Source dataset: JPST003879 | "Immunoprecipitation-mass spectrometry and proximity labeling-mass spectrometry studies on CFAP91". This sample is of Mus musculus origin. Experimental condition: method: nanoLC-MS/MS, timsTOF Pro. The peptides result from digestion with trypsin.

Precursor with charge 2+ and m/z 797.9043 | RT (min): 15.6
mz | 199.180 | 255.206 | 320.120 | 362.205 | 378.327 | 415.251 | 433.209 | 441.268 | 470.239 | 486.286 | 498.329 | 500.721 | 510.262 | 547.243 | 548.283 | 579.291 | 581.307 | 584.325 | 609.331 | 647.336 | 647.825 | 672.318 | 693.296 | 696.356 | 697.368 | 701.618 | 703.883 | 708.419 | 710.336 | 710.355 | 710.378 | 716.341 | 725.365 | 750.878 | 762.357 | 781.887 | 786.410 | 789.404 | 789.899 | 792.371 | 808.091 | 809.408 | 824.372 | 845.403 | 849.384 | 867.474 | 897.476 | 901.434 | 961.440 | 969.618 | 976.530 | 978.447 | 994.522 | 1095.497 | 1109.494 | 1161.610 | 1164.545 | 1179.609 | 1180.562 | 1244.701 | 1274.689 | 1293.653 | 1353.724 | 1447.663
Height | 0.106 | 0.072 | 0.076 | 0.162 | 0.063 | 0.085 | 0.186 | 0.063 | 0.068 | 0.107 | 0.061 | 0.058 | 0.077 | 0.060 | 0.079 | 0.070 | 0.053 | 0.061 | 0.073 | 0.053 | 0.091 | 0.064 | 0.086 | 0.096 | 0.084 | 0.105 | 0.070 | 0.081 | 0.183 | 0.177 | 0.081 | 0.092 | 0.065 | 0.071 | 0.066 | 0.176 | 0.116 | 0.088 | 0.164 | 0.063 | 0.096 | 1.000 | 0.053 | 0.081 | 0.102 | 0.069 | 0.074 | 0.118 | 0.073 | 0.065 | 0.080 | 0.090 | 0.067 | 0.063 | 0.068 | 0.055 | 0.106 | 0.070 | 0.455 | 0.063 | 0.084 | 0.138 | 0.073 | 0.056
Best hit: STLIANWVSNFQSK (0.90)
Formula: C72H111N19O22; Calculated mass: 1593.8151 Da; Backbone bonds with an ion: 7 of 13; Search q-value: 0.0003; Protein match: Tetratricopeptide repeat protein 41 (Ttc41, Q692V3); Position in protein: 350-363; Taxon: Mus musculus; Observed mass: 1593.794 Da; Order not shown by the fragments: S1-T2, N6-W7, S9-F11, Q12-K14
Ions assigned: {"362.205": "y3", "415.251": "b4", "486.286": "b5", "647.336": "y11(2+)", "703.883": "y12(2+)", "710.355": "y6", "786.410": "b7", "789.404": "parent-17(2+)", "789.899": "parent-17(2+) 13C", "792.371": "y7-17", "809.408": "y7", "867.474": "b8-18", "978.447": "y8-17", "1180.562": "y10", "1293.653": "y11"}